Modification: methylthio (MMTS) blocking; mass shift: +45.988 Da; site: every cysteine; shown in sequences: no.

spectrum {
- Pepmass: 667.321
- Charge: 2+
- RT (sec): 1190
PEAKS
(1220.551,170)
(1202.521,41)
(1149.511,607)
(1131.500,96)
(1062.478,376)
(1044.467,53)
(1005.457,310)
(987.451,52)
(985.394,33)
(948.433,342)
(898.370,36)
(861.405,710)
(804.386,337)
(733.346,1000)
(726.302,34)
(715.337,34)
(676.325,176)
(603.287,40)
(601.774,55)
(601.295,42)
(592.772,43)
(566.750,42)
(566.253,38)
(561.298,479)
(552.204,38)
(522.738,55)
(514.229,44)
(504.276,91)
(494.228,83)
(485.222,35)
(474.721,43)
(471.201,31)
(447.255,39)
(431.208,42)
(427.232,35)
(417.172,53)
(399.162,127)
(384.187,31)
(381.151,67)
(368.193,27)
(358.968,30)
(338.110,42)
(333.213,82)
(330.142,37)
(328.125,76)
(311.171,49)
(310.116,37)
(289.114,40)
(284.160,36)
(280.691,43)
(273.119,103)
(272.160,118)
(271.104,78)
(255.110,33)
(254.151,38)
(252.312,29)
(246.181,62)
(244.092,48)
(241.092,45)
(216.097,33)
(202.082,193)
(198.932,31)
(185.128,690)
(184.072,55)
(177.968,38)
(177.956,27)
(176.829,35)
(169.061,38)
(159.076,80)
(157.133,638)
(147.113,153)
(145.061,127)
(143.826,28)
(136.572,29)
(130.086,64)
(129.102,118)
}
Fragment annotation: 147.113: y1 +K, 246.181: y2 +V, 333.213: y3 +S, 447.255: y4 +N, 504.276: y5 +G, 561.298: y6 +G, 676.325: y7 +D, 733.346: y8 +G, 804.386: y9 +A, 861.405: y10 +G, 431.208: y10^2+, 948.433: y11 +S, 474.721: y11^2+, 1005.457: y12 +G, 1062.478: y13 +G, 1149.511: y14 +S, 1220.551: y15 +A, 185.128: b2 +LA, 272.160: b3 +S, 601.295: b8, 129.102: y1-H2O, 130.086: y1-NH3, 715.337: y8-H2O, 987.451: y12-H2O, 494.228: y12-H2O^2+, 1044.467: y13-H2O, 522.738: y13-H2O^2+, 1131.500: y14-H2O, 566.253: y14-H2O^2+, 566.750: y14-NH3^2+, 601.774: y15-H2O^2+, 254.151: b3-H2O, 311.171: b4-H2O, 368.193: b5-H2O, 157.133: a2, 145.061: int. SG, 159.076: int. AS, 184.072: int. NS-H2O, 202.082: int. NS, 216.097: int. ASG, 244.092: int. AGD, 273.119: int. ASGG, 289.114: int. SGGS
Best hit: LASGGSGAGDGGNSVK, 0.99
Mods: none | Bonds covered: 15 of 15 | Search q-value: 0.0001 | Residues the ladder does not order: none

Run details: The origin of the sample is Marchantia polymorpha. Protease used: trypsin. Instrument used: Orbitrap Exploris 480. Fragmentation used: HCD.